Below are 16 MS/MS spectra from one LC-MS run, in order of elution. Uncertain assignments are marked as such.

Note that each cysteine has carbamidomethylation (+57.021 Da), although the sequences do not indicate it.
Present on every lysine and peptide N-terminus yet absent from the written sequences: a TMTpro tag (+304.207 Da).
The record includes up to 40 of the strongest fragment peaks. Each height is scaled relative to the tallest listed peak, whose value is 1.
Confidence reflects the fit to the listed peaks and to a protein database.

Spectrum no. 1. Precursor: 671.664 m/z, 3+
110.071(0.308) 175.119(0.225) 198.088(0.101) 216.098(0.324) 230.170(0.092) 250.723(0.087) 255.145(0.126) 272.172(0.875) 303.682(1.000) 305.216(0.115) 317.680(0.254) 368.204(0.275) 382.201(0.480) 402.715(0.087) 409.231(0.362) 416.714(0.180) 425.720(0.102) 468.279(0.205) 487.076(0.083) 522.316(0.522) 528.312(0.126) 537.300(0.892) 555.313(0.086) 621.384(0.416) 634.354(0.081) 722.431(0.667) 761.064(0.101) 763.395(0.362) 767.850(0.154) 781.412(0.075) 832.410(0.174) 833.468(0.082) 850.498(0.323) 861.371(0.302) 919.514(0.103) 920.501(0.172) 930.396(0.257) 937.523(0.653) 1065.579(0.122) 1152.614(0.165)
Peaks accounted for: 537.300 = b2-H3PO4; 272.172 = y2; 722.431 = y6; 937.523 = y8; 522.316 = y4; 621.384 = y5; 763.395 = b4-H3PO4; 409.231 = y3; 216.098 = internal SQ; 850.498 = y7; 110.071 = immonium H; 861.371 = b4; 930.396 = b5-H2O; 175.119 = y1; 468.279 = b1; 920.501 = y8-NH3; 1152.614 = y10; 255.145 = y2-NH3; 1065.579 = y9; 305.216 = intact tag; 919.514 = y8-H2O; 198.088 = internal SQ-H2O; 833.468 = y7-NH3; 634.354 = b3-H3PO4
ID: YS[+79.9663]PESQSQTVLHPR
How sure: almost certain, 99%

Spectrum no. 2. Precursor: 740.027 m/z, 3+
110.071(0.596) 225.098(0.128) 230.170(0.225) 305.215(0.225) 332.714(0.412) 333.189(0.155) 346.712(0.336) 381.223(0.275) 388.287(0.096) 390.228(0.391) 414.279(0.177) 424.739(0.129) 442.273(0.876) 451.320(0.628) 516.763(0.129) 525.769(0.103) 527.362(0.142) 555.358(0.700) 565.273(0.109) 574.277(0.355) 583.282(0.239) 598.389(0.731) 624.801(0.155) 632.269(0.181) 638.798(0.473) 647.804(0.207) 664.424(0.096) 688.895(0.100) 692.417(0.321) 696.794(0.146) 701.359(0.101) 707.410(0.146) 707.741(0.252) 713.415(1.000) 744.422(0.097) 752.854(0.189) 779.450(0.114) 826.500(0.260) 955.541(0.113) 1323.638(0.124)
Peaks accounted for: 713.415 = y3; 442.273 = b1; 598.389 = y2; 555.358 = b2; 451.320 = y1; 110.071 = immonium H; 390.228 = b4 2+; 346.712 = b3 2+; 692.417 = b3; 381.223 = b4-H2O 2+; 826.500 = y4; 583.282 = b8-H3PO4 2+; 305.215 = intact tag; 647.804 = b9-H3PO4 2+; 632.269 = b8 2+; 414.279 = a1; 696.794 = b9 2+; 527.362 = a2; 424.739 = b5-H3PO4 2+; 225.098 = internal HS; 779.450 = b4; 955.541 = y5; 525.769 = b7-H3PO4 2+; 664.424 = a3
ID: HIHSS[+79.9663]SDDEIDFK
How sure: highly likely, 90%
Alternative assignments: HIHSSS[+79.9663]DDEIDFK (less likely, 5%)

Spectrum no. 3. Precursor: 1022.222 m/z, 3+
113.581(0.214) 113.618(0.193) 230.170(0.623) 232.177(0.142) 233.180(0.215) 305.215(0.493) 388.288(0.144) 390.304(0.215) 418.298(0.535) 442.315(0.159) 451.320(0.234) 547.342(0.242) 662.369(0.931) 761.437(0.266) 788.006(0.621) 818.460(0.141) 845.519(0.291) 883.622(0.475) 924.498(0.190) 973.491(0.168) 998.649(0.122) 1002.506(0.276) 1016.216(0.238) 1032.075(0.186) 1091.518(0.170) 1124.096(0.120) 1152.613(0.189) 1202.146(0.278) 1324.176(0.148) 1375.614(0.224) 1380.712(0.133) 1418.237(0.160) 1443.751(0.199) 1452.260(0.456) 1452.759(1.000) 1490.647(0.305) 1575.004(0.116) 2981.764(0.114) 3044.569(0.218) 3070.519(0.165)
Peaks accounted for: 662.369 = b3; 788.006 = y6 2+; 418.298 = b1; 305.215 = intact tag; 883.622 = y2; 1490.647 = b11; 845.519 = y7 2+; 1202.146 = y14 2+; 1002.506 = b7; 761.437 = b4; 547.342 = b2; 1016.216 = precursor-H2O 3+; 451.320 = y1; 1375.614 = b10; 390.304 = a1; 1152.613 = y13 2+; 1032.075 = y10 2+; 1091.518 = b15 2+; 442.315 = y2 2+; 1324.176 = y16 2+; 818.460 = b5; 998.649 = y3; 1124.096 = y12 2+; 1575.004 = y6
ID: IEDVGS[-18.0106]DEEDDSGKDKK
How sure: more likely than not, 80%
Alternative assignments: IEDVGSD[-18.0106]EEDDSGKDKK (less likely, 5%)

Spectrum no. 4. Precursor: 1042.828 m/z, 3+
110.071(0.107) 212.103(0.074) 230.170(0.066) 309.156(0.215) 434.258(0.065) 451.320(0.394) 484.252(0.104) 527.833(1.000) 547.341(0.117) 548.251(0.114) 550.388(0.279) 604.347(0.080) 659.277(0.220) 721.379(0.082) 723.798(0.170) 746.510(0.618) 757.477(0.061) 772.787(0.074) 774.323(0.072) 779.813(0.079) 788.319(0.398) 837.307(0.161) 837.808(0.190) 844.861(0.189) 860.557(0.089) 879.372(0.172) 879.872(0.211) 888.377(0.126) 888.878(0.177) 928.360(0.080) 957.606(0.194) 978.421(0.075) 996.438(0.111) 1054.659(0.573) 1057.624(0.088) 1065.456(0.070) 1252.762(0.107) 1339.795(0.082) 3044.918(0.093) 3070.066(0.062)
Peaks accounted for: 527.833 = y7 2+; 746.510 = y4; 1054.659 = y7; 788.319 = b11-H3PO4 2+; 451.320 = y1; 550.388 = y2; 659.277 = b9-H3PO4 2+; 309.156 = internal PPN; 957.606 = y6; 837.808 = b11 2+ isotope; 844.861 = b12-H3PO4 2+; 888.878 = b13-H3PO4 2+ isotope; 723.798 = b10-H3PO4 2+; 837.307 = b11 2+; 888.377 = b13-H3PO4 2+; 996.438 = b6; 110.071 = immonium H; 1252.762 = y9; 860.557 = y5; 721.379 = b4; 1339.795 = y10; 928.360 = b13-H2O 2+; 604.347 = internal PPNPVV; 978.421 = b6-H2O; 212.103 = internal PN; 772.787 = b10 2+; 1065.456 = b7-H3PO4
ID: SNSQCDS[+79.9663]HDEEISPTPPNPVVK at M+1
How sure: highly likely, 95%

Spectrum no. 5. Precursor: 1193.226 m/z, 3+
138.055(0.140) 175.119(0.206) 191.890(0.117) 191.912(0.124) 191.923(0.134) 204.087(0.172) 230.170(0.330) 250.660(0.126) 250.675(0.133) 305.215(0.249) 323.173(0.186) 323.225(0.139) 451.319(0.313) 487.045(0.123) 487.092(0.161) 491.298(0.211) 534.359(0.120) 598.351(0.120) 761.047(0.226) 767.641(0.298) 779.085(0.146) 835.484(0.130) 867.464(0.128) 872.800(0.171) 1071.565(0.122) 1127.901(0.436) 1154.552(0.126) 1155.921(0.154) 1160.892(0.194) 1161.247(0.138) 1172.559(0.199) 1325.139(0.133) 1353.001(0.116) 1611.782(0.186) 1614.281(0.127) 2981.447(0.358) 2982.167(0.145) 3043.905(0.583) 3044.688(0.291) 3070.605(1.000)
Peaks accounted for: none made
ID: no peptide assigned

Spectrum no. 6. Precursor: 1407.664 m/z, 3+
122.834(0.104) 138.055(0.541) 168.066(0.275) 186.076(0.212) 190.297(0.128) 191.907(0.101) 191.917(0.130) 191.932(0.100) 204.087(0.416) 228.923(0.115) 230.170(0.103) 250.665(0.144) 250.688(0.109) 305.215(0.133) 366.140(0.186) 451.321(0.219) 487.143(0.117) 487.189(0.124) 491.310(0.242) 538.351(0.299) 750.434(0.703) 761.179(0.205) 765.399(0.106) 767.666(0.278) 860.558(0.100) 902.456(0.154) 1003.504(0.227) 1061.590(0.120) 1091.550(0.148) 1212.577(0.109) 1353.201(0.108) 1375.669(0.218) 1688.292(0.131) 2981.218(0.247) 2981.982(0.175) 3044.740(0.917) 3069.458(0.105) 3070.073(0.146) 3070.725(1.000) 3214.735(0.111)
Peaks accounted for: 750.434 = y4; 538.351 = y2; 1003.504 = b6; 451.321 = y1; 902.456 = b5; 305.215 = intact tag; 1212.577 = y8-H3PO4; 765.399 = b4
ID: TETEHTPAVCNVSSVQNGIMLVHTDS[+79.9663]YDPDSK at M+1
How sure: about even, 40%
Alternative assignments: TETEHTPAVCNVS[+79.9663]SVQNGIMLVHTDSYDPDSK at M+1 (less likely, 5%)

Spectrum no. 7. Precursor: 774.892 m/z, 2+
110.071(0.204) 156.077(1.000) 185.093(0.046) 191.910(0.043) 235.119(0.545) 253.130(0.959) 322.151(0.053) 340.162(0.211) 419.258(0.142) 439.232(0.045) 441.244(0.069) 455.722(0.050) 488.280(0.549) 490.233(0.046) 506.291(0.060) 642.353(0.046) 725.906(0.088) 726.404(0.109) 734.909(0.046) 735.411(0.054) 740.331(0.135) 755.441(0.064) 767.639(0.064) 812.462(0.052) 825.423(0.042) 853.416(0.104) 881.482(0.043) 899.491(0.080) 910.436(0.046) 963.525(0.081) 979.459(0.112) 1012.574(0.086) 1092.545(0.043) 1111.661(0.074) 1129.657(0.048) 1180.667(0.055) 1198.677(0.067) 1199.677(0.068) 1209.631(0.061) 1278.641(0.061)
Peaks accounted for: 156.077 = y1; 253.130 = y2; 488.280 = b2-H3PO4; 235.119 = y2-H2O; 340.162 = y3; 110.071 = immonium H; 419.258 = b1; 740.331 = b4; 979.459 = b7-H2O; 726.404 = precursor-H3PO4 2+ isotope; 853.416 = b5; 725.906 = precursor-H3PO4 2+; 1012.574 = b8-H3PO4; 963.525 = y10; 899.491 = b7-H3PO4; 1199.677 = b10-H3PO4 isotope; 1198.677 = b10-H3PO4; 755.441 = b5-H3PO4; 1209.631 = b9; 1278.641 = b10-H2O; 322.151 = y3-H2O; 812.462 = b6-H3PO4; 642.353 = b4-H3PO4; 910.436 = b6; 185.093 = internal SP; 439.232 = y4; 1092.545 = b8-H2O; 825.423 = a5
ID: NS[+79.9663]PGLGSLVSPH
How sure: almost certain, 99%

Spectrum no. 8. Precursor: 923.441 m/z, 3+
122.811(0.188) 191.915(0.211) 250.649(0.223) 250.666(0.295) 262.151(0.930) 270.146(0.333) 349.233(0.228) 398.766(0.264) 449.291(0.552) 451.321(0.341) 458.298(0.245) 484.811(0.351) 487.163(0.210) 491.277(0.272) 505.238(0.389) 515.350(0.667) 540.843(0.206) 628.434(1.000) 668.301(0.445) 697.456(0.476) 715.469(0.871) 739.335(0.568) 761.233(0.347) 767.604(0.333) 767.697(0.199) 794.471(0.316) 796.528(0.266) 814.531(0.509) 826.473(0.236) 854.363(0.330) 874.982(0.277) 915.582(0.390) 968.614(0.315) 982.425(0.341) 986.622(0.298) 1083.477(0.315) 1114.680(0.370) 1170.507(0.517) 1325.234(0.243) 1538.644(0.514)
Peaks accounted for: 628.434 = b3; 262.151 = y2; 715.469 = b4; 515.350 = b2; 739.335 = y6; 1170.507 = y10; 814.531 = b5; 697.456 = b4-H2O; 668.301 = y5; 915.582 = b6; 505.238 = y4; 1114.680 = b8; 982.425 = y8; 854.363 = y7; 1083.477 = y9; 968.614 = b7-H2O; 986.622 = b7; 796.528 = b5-H2O
ID: PLISVTAQSS[+79.9663]TESTQDAYQDSR
How sure: about even, 45%
Alternative assignments: PLISVTAQS[+79.9663]STESTQDAYQDSR (less likely, 30%); PLISVTAQSST[+79.9663]ESTQDAYQDSR (less likely, 20%)

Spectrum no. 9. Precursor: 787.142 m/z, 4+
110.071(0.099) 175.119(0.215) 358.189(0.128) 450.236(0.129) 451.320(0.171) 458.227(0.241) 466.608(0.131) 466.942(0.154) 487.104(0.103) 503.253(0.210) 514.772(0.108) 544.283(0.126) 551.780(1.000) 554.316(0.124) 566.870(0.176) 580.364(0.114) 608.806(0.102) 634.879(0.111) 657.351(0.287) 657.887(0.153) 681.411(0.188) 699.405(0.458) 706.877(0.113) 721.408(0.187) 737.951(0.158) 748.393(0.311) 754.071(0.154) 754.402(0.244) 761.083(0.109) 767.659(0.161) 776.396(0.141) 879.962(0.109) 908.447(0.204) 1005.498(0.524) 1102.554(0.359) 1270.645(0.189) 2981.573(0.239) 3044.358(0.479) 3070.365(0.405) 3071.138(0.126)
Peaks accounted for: 551.780 = y9 2+; 1005.498 = y8; 1102.554 = y9; 748.393 = b8-H3PO4 2+; 657.351 = b4-H3PO4; 754.402 = b5-H3PO4; 175.119 = y1; 503.253 = y8 2+; 908.447 = y7; 1270.645 = y11; 657.887 = b7-H3PO4 2+; 776.396 = y14 2+; 450.236 = internal PPSPA; 706.877 = b7 2+
ID: GPES[+79.9663]PQKT[+79.9663]PPSPAPPSFEEQLR at M+1
How sure: highly likely, 85%

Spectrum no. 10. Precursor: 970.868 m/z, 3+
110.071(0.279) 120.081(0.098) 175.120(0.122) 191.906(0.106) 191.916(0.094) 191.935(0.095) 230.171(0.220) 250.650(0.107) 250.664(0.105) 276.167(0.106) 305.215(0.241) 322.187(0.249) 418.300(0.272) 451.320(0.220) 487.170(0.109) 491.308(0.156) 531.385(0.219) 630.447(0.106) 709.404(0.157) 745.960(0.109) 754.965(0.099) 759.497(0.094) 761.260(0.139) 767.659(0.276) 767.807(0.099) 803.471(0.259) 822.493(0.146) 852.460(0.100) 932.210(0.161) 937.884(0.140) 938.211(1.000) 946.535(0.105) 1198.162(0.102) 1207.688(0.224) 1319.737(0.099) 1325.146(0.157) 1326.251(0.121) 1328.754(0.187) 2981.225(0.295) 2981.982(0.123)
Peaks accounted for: 938.211 = precursor-H3PO4 3+; 418.300 = b1; 803.471 = b9-H3PO4 2+; 305.215 = intact tag; 1207.688 = y8; 451.320 = y1; 531.385 = b2; 709.404 = y3; 822.493 = y4; 745.960 = b8-H3PO4 2+; 630.447 = b3; 946.535 = b12-H3PO4 2+; 1198.162 = y16-H3PO4 2+; 852.460 = b9 2+; 759.497 = b4
ID: IIVEET[+79.9663]KSN[+0.9840]GQTVIEEK
How sure: highly likely, 90%

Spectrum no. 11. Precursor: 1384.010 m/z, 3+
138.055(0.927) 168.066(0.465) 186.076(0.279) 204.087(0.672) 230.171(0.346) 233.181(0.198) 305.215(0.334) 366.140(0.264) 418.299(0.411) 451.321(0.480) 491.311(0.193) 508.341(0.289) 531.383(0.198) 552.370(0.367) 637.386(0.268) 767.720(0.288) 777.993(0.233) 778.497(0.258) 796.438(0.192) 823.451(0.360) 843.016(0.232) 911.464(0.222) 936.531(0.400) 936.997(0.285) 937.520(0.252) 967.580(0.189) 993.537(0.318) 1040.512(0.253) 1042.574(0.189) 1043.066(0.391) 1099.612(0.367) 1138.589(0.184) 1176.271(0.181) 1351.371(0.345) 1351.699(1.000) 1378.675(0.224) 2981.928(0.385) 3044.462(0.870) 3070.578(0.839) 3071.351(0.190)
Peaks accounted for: 1351.699 = precursor-H3PO4 3+ isotope; 451.321 = y1; 418.299 = b1; 936.531 = y6; 1043.066 = b18 2+; 1099.612 = b19 2+; 823.451 = y5; 1351.371 = precursor-H3PO4 3+; 305.215 = intact tag; 993.537 = b17 2+; 508.341 = y2; 936.997 = b16 2+; 637.386 = y3; 1378.675 = y10-H2O; 531.383 = b2; 491.311 = y2-NH3; 1138.589 = y8
ID: LIAASSRPN[+0.9840]QAGSEGQLVLS[+79.9663]SSQSEESDLGEEGK
How sure: about even, 55%
Alternative assignments: LIAASSRPNQAGSEGQ[+0.9840]LVLS[+79.9663]SSQSEESDLGEEGK (less likely, 15%); LIAASSRPNQ[+0.9840]AGSEGQLVLS[+79.9663]SSQSEESDLGEEGK (less likely, 15%)

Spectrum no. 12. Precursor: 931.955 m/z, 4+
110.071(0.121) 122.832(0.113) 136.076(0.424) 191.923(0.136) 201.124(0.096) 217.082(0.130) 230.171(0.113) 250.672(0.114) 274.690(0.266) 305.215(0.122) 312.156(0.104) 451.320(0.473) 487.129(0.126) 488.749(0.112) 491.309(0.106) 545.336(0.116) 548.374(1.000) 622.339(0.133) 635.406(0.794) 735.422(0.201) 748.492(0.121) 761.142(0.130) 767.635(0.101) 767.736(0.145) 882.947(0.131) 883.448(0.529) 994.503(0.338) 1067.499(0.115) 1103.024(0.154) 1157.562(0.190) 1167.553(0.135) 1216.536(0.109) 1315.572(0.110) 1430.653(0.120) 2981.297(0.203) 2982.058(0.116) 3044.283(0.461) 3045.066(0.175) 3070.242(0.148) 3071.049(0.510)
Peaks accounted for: 548.374 = y2; 635.406 = y3; 451.320 = y1; 136.076 = immonium Y; 994.503 = b7; 274.690 = y2 2+; 735.422 = b4; 1157.562 = b8; 1103.024 = b18-H3PO4 2+; 622.339 = b3; 217.082 = internal ES; 305.215 = intact tag; 748.492 = y4; 1067.499 = b17-H3PO4 2+; 1315.572 = b21-NH3 2+; 201.124 = internal SL
ID: STELGSDYYELS[+79.9663]DSRGSAQESLDTISPK at M+1
How sure: less likely, 30%
Alternative assignments: STELGSDYYELSDS[+79.9663]RGSAQESLDTISPK at M+1 (less likely, 30%); STELGSDYYELSDSRGS[+79.9663]AQESLDTISPK at M+1 (less likely, 20%); STELGSDYYELSDSRGS[+79.9663]AQ[+0.9840]ESLDTISPK (less likely, 5%)

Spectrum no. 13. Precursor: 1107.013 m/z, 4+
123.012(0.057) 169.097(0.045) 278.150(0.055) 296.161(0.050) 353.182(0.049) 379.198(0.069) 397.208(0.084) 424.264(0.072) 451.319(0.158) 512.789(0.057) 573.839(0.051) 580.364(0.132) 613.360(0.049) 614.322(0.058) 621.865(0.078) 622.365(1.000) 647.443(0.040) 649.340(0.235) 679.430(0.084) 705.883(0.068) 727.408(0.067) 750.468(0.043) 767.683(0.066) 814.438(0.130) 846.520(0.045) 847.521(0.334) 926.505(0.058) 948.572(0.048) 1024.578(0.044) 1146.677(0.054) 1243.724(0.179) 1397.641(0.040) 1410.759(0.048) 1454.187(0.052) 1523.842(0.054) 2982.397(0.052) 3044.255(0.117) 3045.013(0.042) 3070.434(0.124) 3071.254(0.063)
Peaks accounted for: 451.319 = y1; 814.438 = y4; 926.505 = b6; 647.443 = y3
ID: AQGDHLPPVSDPFDNNNQIAYVDQSDSVDS[+79.9663]S[+79.9663]PVK at M+1
How sure: less likely, 15%
Alternative assignments: AQGDHLPPVS[+79.9663]DPFDNNNQIAYVDQSDSVDSS[+79.9663]PVK at M+1 (less likely, 15%); AQGDHLPPVSDPFDNNNQIAYVDQSDS[+79.9663]VDSS[+79.9663]PVK at M+1 (less likely, 10%); AQGDHLPPVSDPFDNNNQIAYVDQS[+79.9663]DSVDSS[+79.9663]PVK at M+1 (less likely, 10%)

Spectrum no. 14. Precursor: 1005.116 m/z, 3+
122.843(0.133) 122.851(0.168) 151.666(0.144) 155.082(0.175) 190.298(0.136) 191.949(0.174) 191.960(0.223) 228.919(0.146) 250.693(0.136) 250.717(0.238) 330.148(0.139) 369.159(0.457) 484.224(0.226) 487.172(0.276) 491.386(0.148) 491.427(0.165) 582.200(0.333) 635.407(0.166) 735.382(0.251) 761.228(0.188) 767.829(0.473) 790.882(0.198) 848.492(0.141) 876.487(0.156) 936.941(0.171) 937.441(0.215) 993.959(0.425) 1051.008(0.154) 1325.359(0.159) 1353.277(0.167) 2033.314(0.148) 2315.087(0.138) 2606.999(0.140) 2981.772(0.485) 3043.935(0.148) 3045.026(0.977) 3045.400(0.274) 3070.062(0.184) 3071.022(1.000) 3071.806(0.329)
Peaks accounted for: 993.959 = b16 2+; 582.200 = y5; 484.224 = y5-H3PO4; 937.441 = b15 2+ isotope; 790.882 = b13 2+; 936.941 = b15 2+; 876.487 = b6; 848.492 = a6; 330.148 = y3-H3PO4
ID: RGDGSVPEYGGSNYENIPSFPGMT[+79.9663]P at M+1
How sure: more likely than not, 80%

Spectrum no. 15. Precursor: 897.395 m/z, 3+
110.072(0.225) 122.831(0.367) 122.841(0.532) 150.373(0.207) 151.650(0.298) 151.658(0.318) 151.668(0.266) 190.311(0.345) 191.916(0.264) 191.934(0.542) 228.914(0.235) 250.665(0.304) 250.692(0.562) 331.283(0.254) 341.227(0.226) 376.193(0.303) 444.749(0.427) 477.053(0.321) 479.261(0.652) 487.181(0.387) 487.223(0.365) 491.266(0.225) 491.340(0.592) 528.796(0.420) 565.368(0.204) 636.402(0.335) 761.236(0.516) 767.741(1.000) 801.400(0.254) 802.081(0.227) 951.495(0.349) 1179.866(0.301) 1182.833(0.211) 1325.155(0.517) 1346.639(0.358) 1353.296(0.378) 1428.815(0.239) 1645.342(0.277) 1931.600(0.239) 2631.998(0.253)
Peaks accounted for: 479.261 = b6-H3PO4 2+; 444.749 = b5 2+; 528.796 = b7-H3PO4 2+; 951.495 = y8; 636.402 = b3; 376.193 = y3; 110.072 = immonium H; 565.368 = b2
ID: IFAHDS[+79.9663]VCS[+79.9663]QESLFLDNSR at M+1
How sure: more likely than not, 75%
Alternative assignments: IFAHDS[+79.9663]VCSQES[+79.9663]LFLDNSR at M+1 (less likely, 10%)

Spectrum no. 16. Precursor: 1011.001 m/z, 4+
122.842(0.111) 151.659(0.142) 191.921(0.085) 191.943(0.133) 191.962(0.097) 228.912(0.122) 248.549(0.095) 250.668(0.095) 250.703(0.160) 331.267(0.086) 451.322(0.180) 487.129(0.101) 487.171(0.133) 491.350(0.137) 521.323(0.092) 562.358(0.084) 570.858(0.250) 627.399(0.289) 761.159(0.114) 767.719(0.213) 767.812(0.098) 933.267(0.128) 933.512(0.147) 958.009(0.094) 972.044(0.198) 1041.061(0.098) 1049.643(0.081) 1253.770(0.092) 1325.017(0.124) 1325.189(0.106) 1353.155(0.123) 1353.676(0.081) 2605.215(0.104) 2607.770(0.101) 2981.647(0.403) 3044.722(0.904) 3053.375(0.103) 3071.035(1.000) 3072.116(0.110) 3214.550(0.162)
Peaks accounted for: 627.399 = b9 2+; 570.858 = b8 2+; 972.044 = y14 2+; 451.322 = y1; 521.323 = b7 2+
ID: RPTPATLVLTS[+79.9663]DQS[+79.9663]S[+79.9663]PEIDEDRIPNSLLK
How sure: less likely, 30%
Alternative assignments: RPTPATLVLT[+79.9663]S[+79.9663]DQSS[+79.9663]PEIDEDRIPNSLLK (less likely, 15%); RPTPATLVLT[+79.9663]SDQS[+79.9663]S[+79.9663]PEIDEDRIPNSLLK (less likely, 10%)

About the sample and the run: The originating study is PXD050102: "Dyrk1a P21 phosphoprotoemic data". Material from Mus musculus was analysed. Recorded for this sample: material: whole brain; time: postnatal day 21; extract: phosphopeptide immunoaffinity enrichment. Digestion was done with trypsin. Spectra were recorded on Orbitrap Fusion using HCD fragmentation.